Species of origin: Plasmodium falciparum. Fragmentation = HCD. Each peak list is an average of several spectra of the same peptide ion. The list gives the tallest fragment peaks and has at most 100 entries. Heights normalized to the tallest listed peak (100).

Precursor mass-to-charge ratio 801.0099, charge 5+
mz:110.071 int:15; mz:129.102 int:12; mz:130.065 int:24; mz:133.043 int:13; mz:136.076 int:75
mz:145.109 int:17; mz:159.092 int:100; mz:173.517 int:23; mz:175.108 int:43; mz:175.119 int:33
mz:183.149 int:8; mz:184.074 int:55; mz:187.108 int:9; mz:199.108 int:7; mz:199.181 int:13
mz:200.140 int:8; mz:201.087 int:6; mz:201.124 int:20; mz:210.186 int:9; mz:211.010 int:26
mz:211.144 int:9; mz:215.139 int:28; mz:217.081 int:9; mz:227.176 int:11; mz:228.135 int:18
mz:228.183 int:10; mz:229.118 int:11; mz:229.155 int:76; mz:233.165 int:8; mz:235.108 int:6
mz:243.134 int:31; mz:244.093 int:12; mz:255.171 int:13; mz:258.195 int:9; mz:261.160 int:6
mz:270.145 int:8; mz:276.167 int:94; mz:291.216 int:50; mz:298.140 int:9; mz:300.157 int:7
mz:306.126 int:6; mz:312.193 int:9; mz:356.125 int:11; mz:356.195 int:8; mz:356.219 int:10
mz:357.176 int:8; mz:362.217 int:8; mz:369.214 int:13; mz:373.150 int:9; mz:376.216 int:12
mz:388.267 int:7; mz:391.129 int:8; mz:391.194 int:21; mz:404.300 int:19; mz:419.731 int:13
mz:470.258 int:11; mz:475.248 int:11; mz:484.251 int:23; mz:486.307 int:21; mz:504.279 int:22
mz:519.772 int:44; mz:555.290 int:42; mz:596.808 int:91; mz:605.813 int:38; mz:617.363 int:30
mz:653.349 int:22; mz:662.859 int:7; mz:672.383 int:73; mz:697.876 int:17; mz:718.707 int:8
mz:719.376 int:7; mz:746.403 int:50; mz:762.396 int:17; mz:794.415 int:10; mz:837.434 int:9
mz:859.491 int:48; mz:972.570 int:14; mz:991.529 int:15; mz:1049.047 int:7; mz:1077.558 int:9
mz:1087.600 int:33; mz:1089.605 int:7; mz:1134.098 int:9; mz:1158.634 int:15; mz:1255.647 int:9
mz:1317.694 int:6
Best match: (itraq4)-LIDAGHSEAATIAEWK(itraq4)DGLNEM(ox)WADLLELIDTR
Certainty: 75%
Runners-up: (itraq4)-LIDAGHSEAATIAEWK(itraq4)DGLNEMW(ox)ADLLELIDTR [25%]
Fragment assignments, taking the likeliest candidate:
- imm(H), 110.071
- whole tag, 145.109
- imm(W), 159.092
- y1+, 175.119
- internal LL-CO, 199.181
- internal LN-CO, 200.140
- internal EA, 201.087
- internal ID-CO, 201.124
- internal TI, 215.139
- internal SE, 217.081
- internal LL, 227.176
- internal LN, 228.135
- internal ID, 229.118
- internal LE, 243.134
- internal NE, 244.093
- b1+, 258.195
- y2+, 276.167
- internal IDA, 300.157
- internal LLE, 356.219
- internal LNE, 357.176
- internal WAD, 373.150
- b6++, 376.216
- internal NEM(ox), 391.129
- y3+, 391.194
- b7++, 419.731
- b8-H2O++, 475.248
- b8++, 484.251
- b3+, 486.307
- y4+, 504.279
- b9++, 519.772
- b10++, 555.290
- b11-H2O++, 596.808
- b11++, 605.813
- y5+, 617.363
- b12-H2O++, 653.349
- b13++, 697.876
- b18+++, 718.707
- y6+, 746.403
- b14++, 762.396
- b20+++, 794.415
- b21+++, 837.434
- y7+, 859.491
- y8+, 972.570
- b16++, 991.529
- b17++, 1049.047
- b18++, 1077.558
- y9+, 1087.600
- b19++, 1134.098
- y10+, 1158.634
- b21++, 1255.647